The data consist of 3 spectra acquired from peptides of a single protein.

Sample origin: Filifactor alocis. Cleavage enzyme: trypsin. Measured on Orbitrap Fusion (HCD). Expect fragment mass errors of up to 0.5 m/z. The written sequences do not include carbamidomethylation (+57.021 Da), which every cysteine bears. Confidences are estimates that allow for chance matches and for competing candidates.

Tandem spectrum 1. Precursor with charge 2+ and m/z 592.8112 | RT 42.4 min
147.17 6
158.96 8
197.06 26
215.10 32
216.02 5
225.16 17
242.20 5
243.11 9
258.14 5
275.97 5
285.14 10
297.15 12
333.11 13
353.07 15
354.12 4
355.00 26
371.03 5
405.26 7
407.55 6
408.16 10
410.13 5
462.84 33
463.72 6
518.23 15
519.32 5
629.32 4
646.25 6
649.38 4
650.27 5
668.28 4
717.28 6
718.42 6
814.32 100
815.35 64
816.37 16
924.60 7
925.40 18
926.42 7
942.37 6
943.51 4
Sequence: EIQPAQLEEK
ID confidence: 99%
Close rivals: -
Peak labels: 147.17 = y1; 215.10 = a2; 225.16 = b2-H2O; 243.11 = b2; 258.14 = y2-H2O; 275.97 = y2; 353.07 = b3-H2O; 371.03 = b3; 405.26 = y3; 408.16 = y7 2+; 462.84 = y8-H2O 2+; 518.23 = y4; 519.32 = y4 isotope; 629.32 = y5-NH3; 646.25 = y5; 649.38 = b6-H2O; 650.27 = b6-NH3; 717.28 = y6; 814.32 = y7; 815.35 = y7 isotope; 925.40 = y8-NH3; 926.42 = y8-NH3 isotope; 942.37 = y8; 943.51 = y8 isotope

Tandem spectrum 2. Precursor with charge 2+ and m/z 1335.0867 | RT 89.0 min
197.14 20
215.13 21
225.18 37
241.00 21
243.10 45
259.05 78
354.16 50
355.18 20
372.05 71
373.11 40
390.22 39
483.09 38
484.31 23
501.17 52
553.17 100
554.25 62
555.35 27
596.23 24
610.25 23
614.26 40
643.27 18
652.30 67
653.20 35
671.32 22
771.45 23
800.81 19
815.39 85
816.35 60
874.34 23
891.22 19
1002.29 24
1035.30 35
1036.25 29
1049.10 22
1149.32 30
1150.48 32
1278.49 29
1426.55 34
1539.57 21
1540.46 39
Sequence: ELEELGVNDMNFENGYYVYNEK
ID confidence: 99%
Close rivals: -
Peak labels: 215.13 = a2; 243.10 = b2; 259.05 = y2-NH3; 354.16 = b3-H2O; 372.05 = b3; 390.22 = y3; 483.09 = b4-H2O; 501.17 = b4; 553.17 = y4; 596.23 = b5-H2O; 614.26 = b5; 643.27 = a6; 652.30 = y5; 653.20 = y5 isotope; 671.32 = b6; 815.39 = y6; 1035.30 = y8; 1036.25 = y8 isotope; 1149.32 = y19 2+ or y9; 1278.49 = y10; 1539.57 = y12

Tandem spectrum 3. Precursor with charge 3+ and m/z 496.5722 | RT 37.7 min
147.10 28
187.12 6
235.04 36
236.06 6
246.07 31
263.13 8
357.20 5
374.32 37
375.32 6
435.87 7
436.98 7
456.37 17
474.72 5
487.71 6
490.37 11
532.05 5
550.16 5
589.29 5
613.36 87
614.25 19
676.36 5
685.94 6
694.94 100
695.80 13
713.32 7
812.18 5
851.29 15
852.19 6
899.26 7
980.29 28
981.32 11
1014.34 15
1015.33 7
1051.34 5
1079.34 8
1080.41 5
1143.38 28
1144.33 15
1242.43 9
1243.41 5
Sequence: VYYRDDSVDEVK
ID confidence: 99%
Close rivals: -
Peak labels: 147.10 = y1; 235.04 = a2; 246.07 = y2; 263.13 = b2; 357.20 = y3-H2O; 490.37 = y4; 532.05 = y9 2+; 589.29 = y5; 613.36 = y10 2+; 676.36 = y6; 685.94 = y11-H2O 2+; 694.94 = y11 2+; 812.18 = b6; 899.26 = b7; 980.29 = b8-H2O; 981.32 = b8-H2O isotope; 1242.43 = b10; 1243.41 = b10 isotope

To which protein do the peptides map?
Uncharacterized protein (HMPREF0389_01239, D6GT02).

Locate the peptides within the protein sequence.
VYYRDDSVDEVK (88-99), EIQPAQLEEK (117-126), ELEELGVNDMNFENGYYVYNEK (155-176).

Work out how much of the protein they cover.
Residue count: 44 covered of 239 total (18%).